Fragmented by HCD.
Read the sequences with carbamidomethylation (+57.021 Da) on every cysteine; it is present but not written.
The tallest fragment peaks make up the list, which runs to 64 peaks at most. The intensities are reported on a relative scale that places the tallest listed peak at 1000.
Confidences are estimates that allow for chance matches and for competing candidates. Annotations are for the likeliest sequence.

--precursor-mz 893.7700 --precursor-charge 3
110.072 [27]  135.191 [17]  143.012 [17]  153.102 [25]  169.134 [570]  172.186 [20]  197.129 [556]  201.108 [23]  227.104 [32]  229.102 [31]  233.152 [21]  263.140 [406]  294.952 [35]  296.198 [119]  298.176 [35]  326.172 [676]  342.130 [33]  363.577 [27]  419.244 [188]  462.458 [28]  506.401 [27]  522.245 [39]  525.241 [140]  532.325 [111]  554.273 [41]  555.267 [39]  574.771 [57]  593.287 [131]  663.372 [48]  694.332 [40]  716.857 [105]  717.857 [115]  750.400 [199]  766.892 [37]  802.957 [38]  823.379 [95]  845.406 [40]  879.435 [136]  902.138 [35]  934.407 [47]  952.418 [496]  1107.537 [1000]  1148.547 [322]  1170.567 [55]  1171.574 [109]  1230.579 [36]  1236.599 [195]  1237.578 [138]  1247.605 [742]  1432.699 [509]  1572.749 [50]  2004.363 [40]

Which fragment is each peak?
{"1107.537": "y9", "1247.605": "b11", "326.172": "int(EPV)", "169.134": "int(PV-CO)", "197.129": "int(PV)", "1432.699": "y12", "952.418": "b8", "263.140": "y2", "1148.547": "b10", "750.400": "y6", "1236.599": "y10", "419.244": "y3", "525.241": "b9^2", "879.435": "y7", "593.287": "b5", "296.198": "int(PVV)", "532.325": "y4", "716.857": "y12^2", "823.379": "b7", "574.771": "b10^2", "1572.749": "b14", "663.372": "y5", "934.407": "b8-H2O", "554.273": "y9^2", "694.332": "b6", "522.245": "b4", "227.104": "int(EP)", "229.102": "int(PM)", "110.072": "immonium H", "201.108": "int(PM-CO)"}

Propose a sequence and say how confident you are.
PTHWATEEPVVPVEPMESMLRPF
Assignment confidence: very strong, 99%
Next best: none

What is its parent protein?
Filamin-C (FLNC, Q14315), residues 1763 to 1785.

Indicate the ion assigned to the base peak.
That's y9 at m/z 1107.537, in other words the last 9 residues (PMESMLRPF), charge 1+.

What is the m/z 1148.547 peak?
The peak at m/z 1148.547 is b10: the first 10 residues (PTHWATEEPV), charge 1+.